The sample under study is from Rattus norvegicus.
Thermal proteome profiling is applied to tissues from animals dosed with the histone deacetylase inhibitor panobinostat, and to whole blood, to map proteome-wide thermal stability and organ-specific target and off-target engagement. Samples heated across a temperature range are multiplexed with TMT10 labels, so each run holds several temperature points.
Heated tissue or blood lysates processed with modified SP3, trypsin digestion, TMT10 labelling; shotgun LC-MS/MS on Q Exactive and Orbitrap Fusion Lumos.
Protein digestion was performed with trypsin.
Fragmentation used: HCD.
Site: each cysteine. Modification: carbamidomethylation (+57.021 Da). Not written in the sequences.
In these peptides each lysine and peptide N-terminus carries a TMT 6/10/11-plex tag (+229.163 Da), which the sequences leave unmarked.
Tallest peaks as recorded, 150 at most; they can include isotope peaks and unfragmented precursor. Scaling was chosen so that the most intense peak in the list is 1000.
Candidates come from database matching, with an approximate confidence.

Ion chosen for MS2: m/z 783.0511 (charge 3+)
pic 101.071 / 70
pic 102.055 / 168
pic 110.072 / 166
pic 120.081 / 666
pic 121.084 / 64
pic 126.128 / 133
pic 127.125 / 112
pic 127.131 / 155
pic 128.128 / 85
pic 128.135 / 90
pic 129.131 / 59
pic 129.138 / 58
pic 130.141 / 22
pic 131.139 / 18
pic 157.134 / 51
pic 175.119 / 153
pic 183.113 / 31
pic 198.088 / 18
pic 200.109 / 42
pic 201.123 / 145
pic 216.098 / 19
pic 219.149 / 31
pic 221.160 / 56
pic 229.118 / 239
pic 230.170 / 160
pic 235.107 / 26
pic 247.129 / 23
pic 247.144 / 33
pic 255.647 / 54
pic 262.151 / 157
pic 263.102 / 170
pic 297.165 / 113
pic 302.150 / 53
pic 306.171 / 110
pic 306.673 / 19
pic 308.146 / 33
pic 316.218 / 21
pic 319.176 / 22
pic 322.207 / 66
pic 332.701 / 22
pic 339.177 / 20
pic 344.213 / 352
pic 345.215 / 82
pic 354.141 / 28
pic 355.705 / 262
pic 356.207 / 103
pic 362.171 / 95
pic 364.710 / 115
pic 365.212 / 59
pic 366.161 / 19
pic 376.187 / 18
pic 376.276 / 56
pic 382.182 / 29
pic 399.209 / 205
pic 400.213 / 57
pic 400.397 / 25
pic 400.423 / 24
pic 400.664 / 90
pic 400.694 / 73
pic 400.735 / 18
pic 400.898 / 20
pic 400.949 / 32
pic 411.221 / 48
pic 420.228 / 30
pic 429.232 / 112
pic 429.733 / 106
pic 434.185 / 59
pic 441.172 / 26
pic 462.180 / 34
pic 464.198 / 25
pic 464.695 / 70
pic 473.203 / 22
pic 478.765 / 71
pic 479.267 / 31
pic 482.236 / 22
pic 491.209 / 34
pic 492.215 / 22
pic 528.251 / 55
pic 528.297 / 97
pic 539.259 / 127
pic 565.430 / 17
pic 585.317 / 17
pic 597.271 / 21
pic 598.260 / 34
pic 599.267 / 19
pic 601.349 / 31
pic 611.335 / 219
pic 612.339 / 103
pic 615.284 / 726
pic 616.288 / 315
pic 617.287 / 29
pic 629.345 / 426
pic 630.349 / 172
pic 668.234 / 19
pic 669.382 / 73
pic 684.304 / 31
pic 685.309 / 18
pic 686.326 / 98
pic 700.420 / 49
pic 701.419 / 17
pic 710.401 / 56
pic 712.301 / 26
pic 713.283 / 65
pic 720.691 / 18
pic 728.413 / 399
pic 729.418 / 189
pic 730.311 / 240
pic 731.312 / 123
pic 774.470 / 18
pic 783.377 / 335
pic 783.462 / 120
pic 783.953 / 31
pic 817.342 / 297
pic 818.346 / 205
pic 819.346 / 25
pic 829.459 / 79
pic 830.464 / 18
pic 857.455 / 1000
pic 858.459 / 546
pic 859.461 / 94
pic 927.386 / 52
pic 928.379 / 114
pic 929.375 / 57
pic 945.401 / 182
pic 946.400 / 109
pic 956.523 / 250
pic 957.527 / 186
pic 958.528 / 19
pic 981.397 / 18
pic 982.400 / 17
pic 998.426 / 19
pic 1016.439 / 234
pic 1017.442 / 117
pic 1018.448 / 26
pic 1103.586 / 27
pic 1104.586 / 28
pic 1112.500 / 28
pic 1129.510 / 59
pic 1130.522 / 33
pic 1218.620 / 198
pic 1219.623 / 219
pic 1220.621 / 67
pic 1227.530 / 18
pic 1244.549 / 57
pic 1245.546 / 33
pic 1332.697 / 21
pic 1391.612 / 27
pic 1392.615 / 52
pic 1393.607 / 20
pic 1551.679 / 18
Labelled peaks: 175.119 y1, 262.151 y2, 399.209 y3, 200.109 y3++, 528.251 y4, 615.284 y5, 308.146 y5++, 730.311 y6, 817.342 y7, 945.401 y8, 473.203 y8++, 1016.439 y9, 1244.549 y11, 1391.612 y12, 344.213 b1, 528.297 b3, 629.345 b4, 728.413 b5, 857.455 b6, 956.523 b7, 1103.586 b8, 1218.620 b9, 382.182 y3-NH3, 597.271 y5-H2O, 598.260 y5-NH3, 712.301 y6-H2O, 713.283 y6-NH3, 400.664 y7-NH3++, 927.386 y8-H2O, 928.379 y8-NH3, 464.198 y8-H2O++, 464.695 y8-NH3++, 998.426 y9-H2O, 1112.500 y10-NH3, 1227.530 y11-NH3, 611.335 b4-H2O, 710.401 b5-H2O, 316.218 a1, 601.349 a4, 700.420 a5, 829.459 a6, 183.113 int. TV-H2O, 198.088 int. QS-H2O, 201.123 int. TV, 216.098 int. QS, 219.149 int. VF-CO, 229.118 int. VE, 235.107 int. FD-CO, 247.144 int. VF, 263.102 int. FD, 354.141 int. SEH, 362.171 int. VFD, 376.187 int. EVF, 429.232 int. TVEV, 441.172 int. SEHS, 491.209 int. EVFD, 101.071 immonium Q, 102.055 immonium E, 110.072 immonium H, 120.081 immonium F, 230.170 whole tag, 126.128 tag reporter, 127.125 tag reporter, 127.131 tag reporter, 128.128 tag reporter, 128.135 tag reporter, 129.131 tag reporter, 129.138 tag reporter, 130.141 tag reporter, 131.139 tag reporter, 121.084 immonium F isotope, 345.215 b1 isotope, 400.213 y3 isotope, 492.215 int. EVFD isotope, 599.267 y5-NH3 isotope, 612.339 b4-H2O isotope, 616.288 y5 isotope, 617.287 y5 2nd isotope, 630.349 b4 isotope, 701.419 a5 isotope, 729.418 b5 isotope, 731.312 y6 isotope, 818.346 y7 isotope, 819.346 y7 2nd isotope, 830.464 a6 isotope, 858.459 b6 isotope, 859.461 b6 2nd isotope, 929.375 y8-NH3 isotope, 946.400 y8 isotope, 957.527 b7 isotope, 958.528 b7 2nd isotope, 1017.442 y9 isotope, 1018.448 y9 2nd isotope, 1104.586 b8 isotope, 1219.623 b9 isotope, 1220.621 b9 2nd isotope, 1245.546 y11 isotope
What it could be:
#1 NPSTVEVFDLAQSN[Deamidated]SEHSR | 0.99
Modified residues: deamidation on N14; Error: +1.0 ppm; Intensity explained: 80%; Cleavages seen: 17 of 18; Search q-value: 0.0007; Observed mass: 2346.131 Da; Stretches of unproven order: P2-S3